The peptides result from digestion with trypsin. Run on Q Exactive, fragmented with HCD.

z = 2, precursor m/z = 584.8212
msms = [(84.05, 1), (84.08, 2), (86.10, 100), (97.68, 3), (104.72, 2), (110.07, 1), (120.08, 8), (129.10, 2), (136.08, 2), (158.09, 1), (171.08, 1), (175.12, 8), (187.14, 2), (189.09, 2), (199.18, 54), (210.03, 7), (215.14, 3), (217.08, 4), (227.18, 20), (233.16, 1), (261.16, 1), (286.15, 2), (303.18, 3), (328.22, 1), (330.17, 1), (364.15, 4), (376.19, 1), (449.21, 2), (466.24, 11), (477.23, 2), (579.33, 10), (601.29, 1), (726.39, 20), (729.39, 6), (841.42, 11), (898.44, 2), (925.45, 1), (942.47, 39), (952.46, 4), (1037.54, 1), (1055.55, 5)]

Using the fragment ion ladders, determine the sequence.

Precursor: m/z 584.8212; charge: 2+; neutral mass: 1167.628 Da.

y-ion series, C-terminus onward, starting at 19.018 (water plus a proton):
y1 175.12: +156.10 = R
y2 303.18: +128.06 = Q
y3 466.24: +163.06 = Y
y4 579.33: +113.09 = L/I
y5 726.39: +147.06 = F
y6 841.42: +115.03 = D
y7 942.47: +101.05 = T
y8 1055.55: +113.08 = L/I
What remains between the final y ion and the whole peptide (MH+)? 113.09 = L/I

b series from the N-terminal end, starting value H+ (1.007):
b2 227.18: +226.17 = a mass that would fit L/I + L/I
b3 328.22: +101.04 = T

LLTDFLYQR is the matched peptide, and its calculated mass is 1167.629 Da. Telling L from I takes more than these masses.

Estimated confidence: 99%
Annotation:
175.12 y_1
303.18 y_2
466.24 y_3
579.33 y_4
726.39 y_5
841.42 y_6
942.47 y_7
1055.55 y_8
227.18 b_2
328.22 b_3
158.09 y_1-NH3
286.15 y_2-NH3
449.21 y_3-NH3
925.45 y_7-NH3
1037.54 y_8-H2O
199.18 a_2
187.14 int(LT-CO)
189.09 int(TD-CO)
215.14 int(LT)
217.08 int(TD)
233.16 int(FL-CO)
261.16 int(FL)
330.17 int(LTD)
364.15 int(TDF)
376.19 int(DFL)
477.23 int(LTDF)
84.05 Q-NH3 immonium
86.10 L/I immonium
120.08 F immonium
136.08 Y immonium